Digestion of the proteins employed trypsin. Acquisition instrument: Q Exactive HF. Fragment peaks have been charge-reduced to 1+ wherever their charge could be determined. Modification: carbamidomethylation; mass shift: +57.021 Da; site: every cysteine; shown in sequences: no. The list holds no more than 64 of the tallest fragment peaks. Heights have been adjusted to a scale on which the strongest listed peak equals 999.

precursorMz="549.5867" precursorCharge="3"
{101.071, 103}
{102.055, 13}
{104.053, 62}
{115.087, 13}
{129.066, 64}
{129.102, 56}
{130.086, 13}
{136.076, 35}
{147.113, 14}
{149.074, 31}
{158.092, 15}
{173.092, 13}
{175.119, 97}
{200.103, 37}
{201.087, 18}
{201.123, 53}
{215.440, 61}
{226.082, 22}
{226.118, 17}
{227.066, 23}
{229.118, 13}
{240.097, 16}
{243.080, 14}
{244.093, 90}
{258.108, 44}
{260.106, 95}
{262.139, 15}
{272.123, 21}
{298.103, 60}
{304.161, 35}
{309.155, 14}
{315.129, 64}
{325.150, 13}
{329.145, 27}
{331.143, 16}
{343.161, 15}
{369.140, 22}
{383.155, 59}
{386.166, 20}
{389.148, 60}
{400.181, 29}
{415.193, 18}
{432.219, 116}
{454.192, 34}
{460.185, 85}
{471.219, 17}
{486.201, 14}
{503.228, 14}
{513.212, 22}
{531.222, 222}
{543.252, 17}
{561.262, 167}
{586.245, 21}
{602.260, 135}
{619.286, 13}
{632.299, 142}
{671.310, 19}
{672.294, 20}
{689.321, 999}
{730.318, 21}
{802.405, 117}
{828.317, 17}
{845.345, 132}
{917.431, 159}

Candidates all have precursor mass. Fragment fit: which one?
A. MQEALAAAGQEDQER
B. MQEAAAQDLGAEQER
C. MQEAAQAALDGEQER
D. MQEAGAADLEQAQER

B fits best.

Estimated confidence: confident
Fragment assignments: 101.07 imm. Q, 102.06 imm. E, 104.05 imm. M, 129.07 GA internal, 158.09 y1-NH3, 173.09 EA-CO internal, 175.12 y1, 200.10 AQ internal, 201.09 EA internal, 201.12 DL-CO internal, 229.12 DL internal, 240.10 QE-H2O internal, 243.08 b2-NH3, 244.09 QD internal, 258.11 QE internal, 260.11 b2, 272.12 EAA internal, 304.16 y2, 315.13 AQD internal, 329.15 QEA internal, 343.16 EAAA internal, 386.17 AAQD internal, 389.15 b3, 400.18 QEAA internal, 415.19 y3-NH3, 432.22 y3, 460.19 b4, 503.23 a5, 513.21 b5-H2O, 531.22 b5, 543.25 y4-H2O, 561.26 y4, 602.26 b6, 632.30 y5, 671.31 y6-H2O, 672.29 y6-NH3, 689.32 y6, 730.32 b7, 802.41 y7, 828.32 b8-NH3, 845.35 b8, 917.43 y8